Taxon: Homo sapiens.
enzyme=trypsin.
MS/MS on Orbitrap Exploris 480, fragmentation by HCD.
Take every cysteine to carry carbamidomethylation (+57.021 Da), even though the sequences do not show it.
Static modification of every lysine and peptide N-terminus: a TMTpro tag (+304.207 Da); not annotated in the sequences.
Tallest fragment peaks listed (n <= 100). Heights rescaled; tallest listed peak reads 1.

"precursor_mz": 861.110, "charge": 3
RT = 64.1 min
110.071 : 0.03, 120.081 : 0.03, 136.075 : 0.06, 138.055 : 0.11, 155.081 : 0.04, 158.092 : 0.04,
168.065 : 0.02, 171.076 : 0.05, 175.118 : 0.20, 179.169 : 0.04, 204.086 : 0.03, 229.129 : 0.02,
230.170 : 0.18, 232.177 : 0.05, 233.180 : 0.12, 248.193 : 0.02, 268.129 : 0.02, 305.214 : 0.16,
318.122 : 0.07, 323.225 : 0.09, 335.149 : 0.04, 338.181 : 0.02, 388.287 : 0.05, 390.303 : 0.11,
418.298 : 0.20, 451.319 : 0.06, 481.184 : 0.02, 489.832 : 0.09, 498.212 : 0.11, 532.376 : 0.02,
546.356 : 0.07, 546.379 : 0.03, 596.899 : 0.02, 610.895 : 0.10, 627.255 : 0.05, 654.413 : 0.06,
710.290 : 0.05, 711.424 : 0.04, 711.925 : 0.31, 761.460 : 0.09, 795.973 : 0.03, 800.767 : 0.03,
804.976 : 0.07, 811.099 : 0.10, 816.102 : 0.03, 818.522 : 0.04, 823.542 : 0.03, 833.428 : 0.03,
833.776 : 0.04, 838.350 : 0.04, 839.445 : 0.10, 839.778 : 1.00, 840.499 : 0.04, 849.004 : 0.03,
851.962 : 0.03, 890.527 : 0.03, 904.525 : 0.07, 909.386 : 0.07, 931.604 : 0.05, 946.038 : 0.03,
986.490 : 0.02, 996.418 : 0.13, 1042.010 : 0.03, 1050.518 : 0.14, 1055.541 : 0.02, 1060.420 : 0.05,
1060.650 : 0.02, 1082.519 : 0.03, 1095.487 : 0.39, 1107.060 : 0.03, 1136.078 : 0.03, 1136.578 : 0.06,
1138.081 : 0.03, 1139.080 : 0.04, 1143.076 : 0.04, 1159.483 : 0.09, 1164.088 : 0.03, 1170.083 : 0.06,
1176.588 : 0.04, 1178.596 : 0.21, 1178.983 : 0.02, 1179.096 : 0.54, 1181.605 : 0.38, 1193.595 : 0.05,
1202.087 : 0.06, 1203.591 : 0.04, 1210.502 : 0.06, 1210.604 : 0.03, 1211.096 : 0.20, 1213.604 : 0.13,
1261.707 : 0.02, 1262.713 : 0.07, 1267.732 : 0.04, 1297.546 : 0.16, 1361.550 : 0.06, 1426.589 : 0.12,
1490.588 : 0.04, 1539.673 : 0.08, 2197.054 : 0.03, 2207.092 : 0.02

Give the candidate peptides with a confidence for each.
1. IQKLESDVSAQM(ox)EYCR [99%]

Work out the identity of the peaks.
175.12 is y1 +R; 335.15 is y2 +C; 498.21 is y3 +Y; 627.26 is y4 +E; 1060.42 is y8; 1159.48 is y9 +V; 1361.55 is y11 +SD; 1490.59 is y12 +E; 1082.52 is y15(2+) +QKL; 418.30 is b1 +I; 546.36 is b2 +Q; 489.83 is b3(2+) +K; 546.38 is b4(2+) +L; 610.90 is b5(2+) +E; 654.41 is b6(2+) +S; 711.93 is b7(2+) +D; 761.46 is b8(2+) +V; 804.98 is b9(2+) +S; 840.50 is b10(2+) +A; 904.53 is b11(2+) +Q; 158.09 is y1-17; 318.12 is y2-17; 481.18 is y3-17; 710.29 is y5-64; 838.35 is y6-64; 909.39 is y7-64; 996.42 is y8-64; 1095.49 is y9-64; 1297.55 is y11-64; 1426.59 is y12-64; 1539.67 is y13-64; 1050.52 is y15-64(2+); 795.97 is b9-18(2+); 390.30 is a1; 839.78 is precursor-64(3+); 136.08 is Imm-Y; 305.21 is whole tag

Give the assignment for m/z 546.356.
The signal at m/z 546.356 corresponds to b2, namely the first 2 residues (IQ), charge 1+.

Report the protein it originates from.
Fibrinogen beta chain (FGB, P02675), residues 209 to 224.